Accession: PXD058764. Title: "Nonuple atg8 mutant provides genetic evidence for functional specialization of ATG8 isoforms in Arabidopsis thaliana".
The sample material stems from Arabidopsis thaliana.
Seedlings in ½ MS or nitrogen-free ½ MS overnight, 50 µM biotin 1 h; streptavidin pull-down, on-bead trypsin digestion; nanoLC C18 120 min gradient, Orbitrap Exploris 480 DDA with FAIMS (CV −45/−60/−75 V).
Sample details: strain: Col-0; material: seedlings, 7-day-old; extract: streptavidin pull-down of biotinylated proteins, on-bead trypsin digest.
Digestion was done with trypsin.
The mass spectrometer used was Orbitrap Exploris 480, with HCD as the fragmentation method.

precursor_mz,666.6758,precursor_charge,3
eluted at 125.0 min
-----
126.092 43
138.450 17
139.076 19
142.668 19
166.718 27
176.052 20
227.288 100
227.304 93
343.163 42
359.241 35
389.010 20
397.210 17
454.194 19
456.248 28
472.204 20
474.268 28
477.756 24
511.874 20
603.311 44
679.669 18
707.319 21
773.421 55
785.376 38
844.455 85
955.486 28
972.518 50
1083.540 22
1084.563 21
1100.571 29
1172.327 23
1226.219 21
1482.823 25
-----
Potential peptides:
#1 LNDLEEALQQAK(+42.01)EDLAR (90%)
Elemental formula: C84H140N24O32
Protein: Keratin, type II cytoskeletal 2 epidermal (KRT2, P35908)
Protein's organism: Homo sapiens
Order not shown by the fragments: L1-D3, E5-A7, L15-R17
Peaks accounted for:
-----
126.092 43 "imm K(ac)-17"
138.450 17 "none"
139.076 19 "none"
142.668 19 "none"
166.718 27 "none"
176.052 20 "none"
227.288 100 "none"
227.304 93 "none"
343.163 42 "b3"
359.241 35 "y3"
389.010 20 "none"
397.210 17 "none"
454.194 19 "none"
456.248 28 "b4"
472.204 20 "int NDLE"
474.268 28 "y4"
477.756 24 "y8-18^2"
511.874 20 "none"
603.311 44 "y5"
679.669 18 "none"
707.319 21 "none"
773.421 55 "y6"
785.376 38 "b7"
844.455 85 "y7"
955.486 28 "y8-17"
972.518 50 "y8"
1083.540 22 "y9-17"
1084.563 21 "none"
1100.571 29 "y9"
1172.327 23 "none"
1226.219 21 "none"
1482.823 25 "none"
-----